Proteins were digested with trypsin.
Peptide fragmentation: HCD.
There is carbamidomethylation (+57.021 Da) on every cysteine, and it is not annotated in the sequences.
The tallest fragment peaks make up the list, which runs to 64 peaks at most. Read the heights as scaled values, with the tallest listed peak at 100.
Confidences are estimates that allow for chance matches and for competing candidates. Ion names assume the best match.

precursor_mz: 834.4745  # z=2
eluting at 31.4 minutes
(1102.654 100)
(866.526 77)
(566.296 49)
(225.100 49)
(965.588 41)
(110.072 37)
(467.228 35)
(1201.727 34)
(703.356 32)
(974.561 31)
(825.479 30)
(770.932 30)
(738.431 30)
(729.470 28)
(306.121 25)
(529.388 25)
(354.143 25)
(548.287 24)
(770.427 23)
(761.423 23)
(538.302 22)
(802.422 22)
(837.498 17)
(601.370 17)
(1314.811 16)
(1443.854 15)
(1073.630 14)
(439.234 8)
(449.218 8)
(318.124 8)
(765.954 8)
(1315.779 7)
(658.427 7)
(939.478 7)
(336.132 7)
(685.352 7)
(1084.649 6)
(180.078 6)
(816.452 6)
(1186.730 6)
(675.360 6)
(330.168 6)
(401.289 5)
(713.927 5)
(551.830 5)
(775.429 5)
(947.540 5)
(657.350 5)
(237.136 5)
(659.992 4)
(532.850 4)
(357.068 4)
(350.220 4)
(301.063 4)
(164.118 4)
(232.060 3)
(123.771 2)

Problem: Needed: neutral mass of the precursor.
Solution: Subtract 1.00728 from the m/z and multiply the result by 2: 1666.934 Da.

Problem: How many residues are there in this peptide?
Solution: 14 residues.

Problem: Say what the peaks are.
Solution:
y4 529.39
y5 658.43
y6 729.47
y7 866.53
y8 965.59
y9 1102.65
y9++ 551.83
y10 1201.73
y10++ 601.37
y11 1314.81
y12 1443.85
y13++ 765.95
b2 225.10
b3 354.14
b4 467.23
b5 566.30
b6 703.36
b7 802.42
b8 939.48
b13++ 761.42
y9-H2O 1084.65
b3-H2O 336.13
b4-H2O 449.22
b5-H2O 548.29
b6-H2O 685.35
a4 439.23
a5 538.30
a6 675.36
parent-H2O++ 825.48
int. VH 237.14
int. SEL 330.17
int. LVH 350.22
immonium H 110.07

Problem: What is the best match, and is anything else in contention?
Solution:
  HSELVHVHAELLRK - very strong, 99%

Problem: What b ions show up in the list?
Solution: b2, b3, b4, b5, b6, b7, b8 and b13.

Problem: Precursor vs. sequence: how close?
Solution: theoretical_mz=834.4706; error=+4.6 ppm.